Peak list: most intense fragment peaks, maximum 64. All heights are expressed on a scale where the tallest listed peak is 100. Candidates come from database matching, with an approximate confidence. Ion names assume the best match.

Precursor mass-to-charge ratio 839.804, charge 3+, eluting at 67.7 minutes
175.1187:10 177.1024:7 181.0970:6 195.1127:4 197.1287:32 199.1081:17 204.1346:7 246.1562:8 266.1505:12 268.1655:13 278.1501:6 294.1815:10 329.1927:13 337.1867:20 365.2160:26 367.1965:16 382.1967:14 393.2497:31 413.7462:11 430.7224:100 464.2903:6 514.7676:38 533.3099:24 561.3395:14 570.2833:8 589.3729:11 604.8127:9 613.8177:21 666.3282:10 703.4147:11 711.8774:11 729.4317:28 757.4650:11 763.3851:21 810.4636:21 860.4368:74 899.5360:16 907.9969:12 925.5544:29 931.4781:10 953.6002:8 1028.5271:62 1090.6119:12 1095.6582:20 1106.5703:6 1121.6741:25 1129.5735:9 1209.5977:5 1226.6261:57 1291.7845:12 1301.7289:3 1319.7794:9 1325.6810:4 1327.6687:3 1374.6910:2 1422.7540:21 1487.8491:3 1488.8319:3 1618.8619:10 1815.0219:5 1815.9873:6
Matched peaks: y1 (175.1187); y2 (246.1562); y6 (666.3282); y7 (763.3851); y7 2+ (382.1967); y8 (860.4368); y8 2+ (430.7224); y9 (931.4781); y10 (1028.5271); y10 2+ (514.7676); y11 (1129.5735); y12 (1226.6261); y12 2+ (613.8177); y14 (1422.7540); y14 2+ (711.8774); y16 (1618.8619); y18 2+ (907.9969); b3 (268.1655); b8 (703.4147); b10 (899.5360); b12 (1095.6582); b14 (1291.7845); y12-NH3 (1209.5977); y12-H2O 2+ (604.8127); int(PT-H2O) (181.0970); int(PP) (195.1127); int(VP) (197.1287); int(PT) (199.1081); int(PAP) (266.1505); int(PVP) (294.1815); int(PAPA) (337.1867); int(VPAP) (365.2160); int(PTPA) (367.1965); int(PVPV) (393.2497); int(PAPAPV) (533.3099); int(PAPVPV) (561.3395); int(PVPVPV) (589.3729)
Proposed sequence: AVPAPAPVPVPVPVPTPAPPPHGEAR, very strong
Mods: none | Elemental formula: C118H185N31O30 | Calculated monoisotopic mass: 2516.3904 Da | Intensity explained: 77% | Source protein: Msx2-interacting protein (Spen, Q62504) | Organism: Mus musculus | Neutral mass: 2516.390 Da | Residues whose order the peaks leave open: A1-P3, A4-V8, P9-V10, P11-V12, P13-V14, P21-E24

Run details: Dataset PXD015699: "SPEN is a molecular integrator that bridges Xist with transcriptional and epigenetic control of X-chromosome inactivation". organism=Mus musculus. The sample: material: nuclear extract; extract: GFP-trap immunoprecipitate. The digest was prepared with trypsin. Acquisition details: instrument Q Exactive HF-X, fragmentation HCD.